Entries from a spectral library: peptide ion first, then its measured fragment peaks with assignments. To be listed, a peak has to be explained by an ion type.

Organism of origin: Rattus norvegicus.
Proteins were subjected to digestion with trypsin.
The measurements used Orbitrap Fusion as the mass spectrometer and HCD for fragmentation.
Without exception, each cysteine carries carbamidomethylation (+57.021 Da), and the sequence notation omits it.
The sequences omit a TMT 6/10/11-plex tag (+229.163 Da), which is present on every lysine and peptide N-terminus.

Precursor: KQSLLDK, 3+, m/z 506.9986
    (230.170;100) intact tag
    (294.218;13) b1++
    (358.247;19) b2++
    (376.276;65) y1
    (401.763;35) b3++
    (458.306;20) b4++
    (491.303;22) y2
    (514.848;13) b5++
    (572.361;37) b6++
    (587.429;7) b1
    (604.387;22) y3
    (717.472;10) y4
    (802.519;6) b3
    (804.503;14) y5
    (932.561;11) y6
ID confidence: 0.99